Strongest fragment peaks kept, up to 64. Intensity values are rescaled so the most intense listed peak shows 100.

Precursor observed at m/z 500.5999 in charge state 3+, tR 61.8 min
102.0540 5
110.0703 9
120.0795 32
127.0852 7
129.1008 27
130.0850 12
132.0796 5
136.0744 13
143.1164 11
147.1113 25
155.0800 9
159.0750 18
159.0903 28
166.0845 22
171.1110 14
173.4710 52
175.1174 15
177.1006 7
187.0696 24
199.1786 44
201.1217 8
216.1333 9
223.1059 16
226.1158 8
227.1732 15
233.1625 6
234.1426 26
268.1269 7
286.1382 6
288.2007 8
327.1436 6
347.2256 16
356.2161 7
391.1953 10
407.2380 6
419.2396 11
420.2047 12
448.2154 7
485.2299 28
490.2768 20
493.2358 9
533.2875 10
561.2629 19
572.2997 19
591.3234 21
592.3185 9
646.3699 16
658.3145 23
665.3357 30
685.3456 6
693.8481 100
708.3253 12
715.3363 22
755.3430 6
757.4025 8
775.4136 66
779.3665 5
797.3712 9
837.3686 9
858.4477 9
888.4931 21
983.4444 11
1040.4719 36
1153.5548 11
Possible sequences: {"LGWERPELGDLSK": 0.99}
Formula: C67H106N18O21; Monoisotopic mass: 1498.7780 Da; Share of listed intensity explained: 32%; Bonds covered: 7 of 12; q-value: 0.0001; Organism: Labeo rohita; Observed mass: 1498.778 Da; Order taken from the database: E4-R5, P6-D10
Identified fragments:
immonium E: 102.0540
y1-H2O: 129.1008
y1-NH3: 130.0850
a2: 143.1164
y1: 147.1113
immonium W: 159.0903
b2: 171.1110
y2-H2O: 216.1333
y2: 234.1426
int LGD: 286.1382
y3: 347.2256
y10++: 572.2997
y11++: 665.3357
y12++: 693.8481
y8: 858.4477
b10: 1153.5548

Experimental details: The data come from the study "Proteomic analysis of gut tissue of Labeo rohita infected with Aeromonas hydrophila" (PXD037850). Taxon: Labeo rohita. Conditions of this sample: material: intestine tissue; treatment: vehicle (PBS injection); time: 48 hours post infection. Proteolysis was carried out with trypsin. Mass spectrometer Orbitrap Fusion, fragmentation HCD.